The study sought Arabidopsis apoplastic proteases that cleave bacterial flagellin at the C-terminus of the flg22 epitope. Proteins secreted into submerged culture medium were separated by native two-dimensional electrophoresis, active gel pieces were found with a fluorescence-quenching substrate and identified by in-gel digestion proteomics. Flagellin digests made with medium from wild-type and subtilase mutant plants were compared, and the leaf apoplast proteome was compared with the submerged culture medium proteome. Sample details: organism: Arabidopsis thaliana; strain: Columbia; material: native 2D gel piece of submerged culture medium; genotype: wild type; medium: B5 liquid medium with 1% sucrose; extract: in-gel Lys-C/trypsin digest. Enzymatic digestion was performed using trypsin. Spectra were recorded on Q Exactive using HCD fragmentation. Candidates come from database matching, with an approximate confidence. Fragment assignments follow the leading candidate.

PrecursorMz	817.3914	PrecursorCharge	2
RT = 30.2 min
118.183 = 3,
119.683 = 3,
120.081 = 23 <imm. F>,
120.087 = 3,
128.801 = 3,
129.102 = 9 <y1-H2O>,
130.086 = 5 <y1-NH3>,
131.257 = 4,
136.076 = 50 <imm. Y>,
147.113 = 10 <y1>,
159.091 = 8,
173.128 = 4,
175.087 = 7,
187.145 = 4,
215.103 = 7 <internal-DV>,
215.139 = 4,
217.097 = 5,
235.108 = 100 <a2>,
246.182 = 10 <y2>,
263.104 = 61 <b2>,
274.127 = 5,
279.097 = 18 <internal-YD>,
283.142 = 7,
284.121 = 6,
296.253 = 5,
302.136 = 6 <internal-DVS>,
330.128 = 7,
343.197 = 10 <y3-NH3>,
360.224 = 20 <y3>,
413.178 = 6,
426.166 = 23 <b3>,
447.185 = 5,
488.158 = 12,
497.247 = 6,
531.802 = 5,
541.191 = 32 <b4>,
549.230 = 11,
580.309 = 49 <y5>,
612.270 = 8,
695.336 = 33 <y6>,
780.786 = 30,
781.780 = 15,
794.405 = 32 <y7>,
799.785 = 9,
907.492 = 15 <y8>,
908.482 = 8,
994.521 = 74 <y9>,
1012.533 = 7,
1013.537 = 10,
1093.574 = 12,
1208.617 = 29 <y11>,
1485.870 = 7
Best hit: DFYDVSLVDGYNVK (0.99)
Mods: none | Chemical formula: C75H108N16O25 | Error: +0.7 ppm | Precursor neutral mass: 1632.768 Da | Order taken from the database: D1-F2, G10-Y11